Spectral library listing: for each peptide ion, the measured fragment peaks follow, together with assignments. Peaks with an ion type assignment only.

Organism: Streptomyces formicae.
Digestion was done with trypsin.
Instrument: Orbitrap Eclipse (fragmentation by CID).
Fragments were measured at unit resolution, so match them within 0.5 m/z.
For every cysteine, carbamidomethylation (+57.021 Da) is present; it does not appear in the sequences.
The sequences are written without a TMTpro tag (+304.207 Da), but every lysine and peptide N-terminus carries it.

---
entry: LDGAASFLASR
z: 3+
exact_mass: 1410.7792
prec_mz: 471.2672
peakList:
  262.18: 36  # y2
  297.15: 14  # y5++
  333.20: 84  # y3
  340.71: 25  # y6++
  366.68: 48  # b5++
  376.70: 51  # y7++
  401.20: 43  # b6-H2O++
  410.31: 66  # b6++
  446.27: 96  # y4
  447.28: 16  # y4 13C
  465.23: 54  # precursor-H2O+++
  483.79: 25  # b7++
  540.35: 100  # b8++
  575.83: 69  # b9++
  590.36: 22  # b3
  593.30: 42  # y5
  594.29: 10  # y5 13C
  619.44: 7  # b10++
  661.38: 42  # b4
  662.26: 9  # b4 13C
  680.40: 35  # y6
  681.24: 7  # y6 13C
  732.42: 20  # b5
  819.54: 11  # b6
Assignment confidence: 0.99

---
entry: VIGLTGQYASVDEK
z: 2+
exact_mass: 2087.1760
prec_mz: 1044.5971
peakList:
  376.28: 15  # a1
  404.34: 48  # b1
  451.33: 23  # y1
  517.39: 39  # b2
  562.35: 9  # y2-H2O
  574.43: 21  # b3
  580.36: 62  # y2
  659.46: 10  # a4
  687.45: 40  # b4
  695.41: 50  # y3
  788.53: 35  # b5
  794.49: 21  # y4
  842.90: 6  # y13++
  845.56: 11  # b6
  881.48: 53  # y5
  882.42: 7  # y5 13C
  952.54: 54  # y6
  973.60: 44  # b7
  974.60: 7  # b7 13C
  1115.61: 52  # y7
  1116.61: 6  # y7 13C
  1136.66: 47  # b8
  1207.72: 59  # b9
  1208.69: 10  # b9 13C
  1243.64: 12  # y8
  1276.58: 6  # b10-H2O
  1294.72: 21  # b10
  1300.62: 67  # y9
  1301.68: 7  # y9 13C
  1375.76: 38  # b11-H2O
  1383.68: 7  # y10-H2O
  1393.79: 21  # b11
  1401.73: 80  # y10
  1402.67: 12  # y10 13C
  1490.81: 6  # b12-H2O
  1508.82: 96  # b12
  1509.86: 15  # b12 13C
  1514.76: 17  # y11
  1553.80: 8  # y12-H2O
  1571.83: 99  # y12
  1572.84: 15  # y12 13C
  1637.90: 35  # b13
  1638.84: 11  # b13 13C
  1666.88: 7  # y13-H2O
  1684.89: 100  # y13
  1685.86: 18  # y13 13C
Assignment confidence: 0.99

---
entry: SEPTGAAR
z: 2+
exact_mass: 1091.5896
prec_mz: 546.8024
peakList:
  175.09: 8  # y1
  300.17: 2  # y3-NH3
  357.18: 2  # y4-NH3
  374.15: 3  # y4
  392.23: 13  # b1
  457.28: 2  # y5-H2O
  493.26: 5  # a2
  503.27: 5  # b2-H2O
  521.30: 79  # b2
  522.15: 3  # b2 13C
  537.78: 44  # precursor-H2O++
  555.18: 2  # y6-NH3
  572.30: 100  # y6
  701.36: 14  # y7
  719.35: 10  # b4
  776.45: 10  # b5
  847.44: 25  # b6
  918.51: 37  # b7
  919.55: 3  # b7 13C
Assignment confidence: 0.99

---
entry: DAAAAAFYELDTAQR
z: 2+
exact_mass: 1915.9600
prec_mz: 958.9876
peakList:
  420.22: 67  # b1
  475.26: 100  # y4
  476.20: 42  # y4 13C
  491.29: 31  # b2
  562.25: 50  # b3
  563.27: 17  # b3 13C
  633.48: 29  # b4
  703.43: 39  # y6
  704.40: 75  # b5
  705.42: 27  # b5 13C
  775.43: 53  # b6
  922.51: 32  # b7
  995.41: 22  # y8
  1142.45: 21  # y9
  1213.57: 33  # y10
  1214.57: 89  # b9
  1215.56: 41  # b9 13C
  1284.54: 30  # y11
  1442.71: 44  # b11
  1497.69: 31  # y14
Assignment confidence: 0.99